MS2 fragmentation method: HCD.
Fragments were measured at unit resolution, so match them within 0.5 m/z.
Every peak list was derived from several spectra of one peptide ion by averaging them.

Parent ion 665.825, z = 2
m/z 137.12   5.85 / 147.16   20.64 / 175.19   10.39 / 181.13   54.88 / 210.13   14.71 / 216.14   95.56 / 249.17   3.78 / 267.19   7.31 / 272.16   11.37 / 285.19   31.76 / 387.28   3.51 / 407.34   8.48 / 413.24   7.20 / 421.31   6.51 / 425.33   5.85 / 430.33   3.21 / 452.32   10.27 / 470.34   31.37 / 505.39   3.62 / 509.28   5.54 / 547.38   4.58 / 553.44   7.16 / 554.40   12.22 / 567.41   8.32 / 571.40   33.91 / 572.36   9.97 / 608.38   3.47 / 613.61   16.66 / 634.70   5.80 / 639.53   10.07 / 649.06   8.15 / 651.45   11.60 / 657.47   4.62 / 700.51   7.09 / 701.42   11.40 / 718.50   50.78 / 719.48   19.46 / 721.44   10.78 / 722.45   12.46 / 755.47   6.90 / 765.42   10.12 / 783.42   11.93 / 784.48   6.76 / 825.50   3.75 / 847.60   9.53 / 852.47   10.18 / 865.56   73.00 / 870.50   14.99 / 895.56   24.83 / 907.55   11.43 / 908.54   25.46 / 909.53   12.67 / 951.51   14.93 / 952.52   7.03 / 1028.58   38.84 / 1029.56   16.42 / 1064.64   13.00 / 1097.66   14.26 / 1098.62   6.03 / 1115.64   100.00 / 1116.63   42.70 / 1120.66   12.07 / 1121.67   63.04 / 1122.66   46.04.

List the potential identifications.
SQSYFFTHSVK
Est. probability: 99%

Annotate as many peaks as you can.
y1+ at 147.16; b2+ at 216.14; b3-H2O+ at 285.19; y4-H2O+ at 452.32; y4+ at 470.34; y5-H2O+ at 553.44; y5-NH3+ at 554.40; y5+ at 571.40; y5+ iso1 at 572.36; y6-H2O+ at 700.51; y6-NH3+ at 701.42; y6+ at 718.50; y6+ iso1 at 719.48; y7-H2O+ at 847.60; y7+ at 865.56; y8+ at 1028.58; y8+ iso1 at 1029.56; y9-H2O+ at 1097.66; y9+ at 1115.64; y9+ iso1 at 1116.63

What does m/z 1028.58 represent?
That peak, m/z 1028.58, is y8+: the last 8 residues (YFFTHSVK), charge 1+.

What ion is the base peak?
m/z 1115.64 is due to y9+, that is, the last 9 residues (SYFFTHSVK), charge 1+.

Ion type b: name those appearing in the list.
b2.

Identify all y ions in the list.
y1, y4, y5, y6, y7, y8 and y9.